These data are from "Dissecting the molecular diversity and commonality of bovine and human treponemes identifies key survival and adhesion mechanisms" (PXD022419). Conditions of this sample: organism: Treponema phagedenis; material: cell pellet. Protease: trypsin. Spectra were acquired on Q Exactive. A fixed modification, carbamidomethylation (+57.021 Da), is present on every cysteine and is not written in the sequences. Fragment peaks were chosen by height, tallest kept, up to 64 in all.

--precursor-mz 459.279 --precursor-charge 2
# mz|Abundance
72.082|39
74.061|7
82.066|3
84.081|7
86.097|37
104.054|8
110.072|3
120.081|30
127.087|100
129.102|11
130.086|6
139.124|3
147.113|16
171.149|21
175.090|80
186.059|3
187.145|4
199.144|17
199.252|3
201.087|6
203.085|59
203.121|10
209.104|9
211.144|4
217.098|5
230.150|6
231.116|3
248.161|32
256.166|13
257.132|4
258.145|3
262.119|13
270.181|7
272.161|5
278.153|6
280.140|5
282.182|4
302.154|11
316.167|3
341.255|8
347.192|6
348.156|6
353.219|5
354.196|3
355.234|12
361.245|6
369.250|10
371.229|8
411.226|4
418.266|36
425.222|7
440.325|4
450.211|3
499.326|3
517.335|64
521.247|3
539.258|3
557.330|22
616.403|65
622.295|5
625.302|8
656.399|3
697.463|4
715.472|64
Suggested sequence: AMVVVGLTK, confident
Mods: none
Intensity explained: 69%
Measured neutral mass: 916.543 Da
Fragment annotation: y1+ at 147.113, y2+ at 248.161, y3+ at 361.245, y4+ at 418.266, y5+ at 517.335, y6+ at 616.403, y7+ at 715.472, b2+ at 203.085, b3+ at 302.154, y1-H2O+ at 129.102, y1-NH3+ at 130.086, y2-H2O+ at 230.150, y5-H2O+ at 499.326, y7-H2O+ at 697.463, a2+ at 175.090, internal-VV-CO at 171.149, internal-VV at 199.144, internal-MV-CO at 203.121, internal-MV at 231.116, internal-VVG at 256.166, internal-VGL at 270.181, internal-GLT at 272.161, internal-VVVG at 355.234, internal-VVGL at 369.250, internal-VGLT at 371.229, immonium V at 72.082, immonium T at 74.061, immonium K-NH3 at 84.081, immonium L/I at 86.097, immonium M at 104.054
Apparently also in the isolation window: AHASTATIAEFMK, charge 3, m/z 459.90; its peaks: b2+ at 209.104, y2+ at 278.153, b3+ at 280.140, y3+ at 425.222, b6+ at 539.258, y5+ at 625.302